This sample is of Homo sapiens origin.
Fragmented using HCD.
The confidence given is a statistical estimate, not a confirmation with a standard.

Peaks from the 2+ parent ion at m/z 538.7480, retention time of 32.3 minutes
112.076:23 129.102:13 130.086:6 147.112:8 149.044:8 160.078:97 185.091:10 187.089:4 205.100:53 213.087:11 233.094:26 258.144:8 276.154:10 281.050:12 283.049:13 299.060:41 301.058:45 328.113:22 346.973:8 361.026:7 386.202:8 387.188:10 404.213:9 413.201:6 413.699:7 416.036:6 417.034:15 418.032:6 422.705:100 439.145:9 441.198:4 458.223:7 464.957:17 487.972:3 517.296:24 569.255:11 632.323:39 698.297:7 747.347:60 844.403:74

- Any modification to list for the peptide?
  No, nothing to report.

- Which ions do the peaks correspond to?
  y7^2 422.705, y7 844.403, y6 747.347, a2 205.100, y5 632.323, b2 233.094, y4 517.296, internal PDD 328.113, y1-H2O 129.102, internal PD 213.087, internal PDDLQ 569.255, y2 276.154, y3-NH3 387.188, internal PD-CO 185.091, y3 404.213, y2-H2O 258.144, y3-H2O 386.202, y1 147.112, y7-H2O^2 413.699, internal PDDLQE 698.297, y1-NH3 130.086, internal PDDL 441.198

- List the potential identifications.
  * MTPDDLQEK (prob. 99%)

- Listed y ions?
  y1, y2, y3, y4, y5, y6 and y7.

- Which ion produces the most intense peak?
  m/z 422.705 is due to y7^2, that is, the last 7 residues (PDDLQEK), charge 2+.